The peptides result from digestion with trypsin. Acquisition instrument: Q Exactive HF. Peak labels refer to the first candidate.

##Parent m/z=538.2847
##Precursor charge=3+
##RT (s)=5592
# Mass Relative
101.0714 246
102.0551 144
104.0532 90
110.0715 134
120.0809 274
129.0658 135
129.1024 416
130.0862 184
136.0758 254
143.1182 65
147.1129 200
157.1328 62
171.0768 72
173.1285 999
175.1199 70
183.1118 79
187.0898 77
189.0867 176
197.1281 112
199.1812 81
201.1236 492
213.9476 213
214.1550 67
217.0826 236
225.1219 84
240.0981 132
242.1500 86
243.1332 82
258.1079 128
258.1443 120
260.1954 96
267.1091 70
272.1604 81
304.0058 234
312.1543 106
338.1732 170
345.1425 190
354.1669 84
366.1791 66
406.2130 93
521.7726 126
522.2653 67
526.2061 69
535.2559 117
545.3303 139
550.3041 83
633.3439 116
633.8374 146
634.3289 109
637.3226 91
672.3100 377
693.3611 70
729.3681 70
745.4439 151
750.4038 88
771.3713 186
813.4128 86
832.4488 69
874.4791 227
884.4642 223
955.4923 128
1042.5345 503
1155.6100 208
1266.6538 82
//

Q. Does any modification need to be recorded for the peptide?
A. No, none.

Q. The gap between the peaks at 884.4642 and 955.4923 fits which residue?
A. The residue mass of alanine (A) is 71.0371, which matches the gap of 71.0281.

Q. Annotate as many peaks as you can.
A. imm Q at 101.0714 | imm E at 102.0551 | imm M at 104.0532 | imm H at 110.0715 | y1-H2O+ at 129.1024 | y1-NH3+ at 130.0862 | y1+ at 147.1129 | a2+ at 173.1285 | b2-H2O+ at 183.1118 | internal SE-CO at 189.0867 | b2+ at 201.1236 | internal QL-CO at 214.1550 | internal SE at 217.0826 | internal EQ-H2O at 240.0981 | internal QL at 242.1500 | internal EQ at 258.1079 | y2-NH3+ at 258.1443 | internal HE at 267.1091 | internal LSA at 272.1604 | b3-H2O+ at 312.1543 | internal SEQ at 345.1425 | internal VHE at 366.1791 | y3+ at 406.2130 | y9++ at 521.7726 | internal HEMQ at 526.2061 | y4+ at 535.2559 | y11-H2O++ at 633.3439 | y11-NH3++ at 633.8374 | y5+ at 672.3100 | b7+ at 729.3681 | y6+ at 771.3713 | y7+ at 884.4642 | y8+ at 955.4923 | y9+ at 1042.5345 | y10+ at 1155.6100 | y11-NH3+ at 1266.6538

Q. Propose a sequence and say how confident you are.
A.
#1 ISEQLSALVHEMQK, 0.99

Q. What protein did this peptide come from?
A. Methyl-accepting chemotaxis protein (HCBAA847_2185, A0AAI8MPP3), residues 52 to 65.

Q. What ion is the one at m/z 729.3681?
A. The m/z 729.3681 peak is b7+, meaning the first 7 residues (ISEQLSA), charge 1+.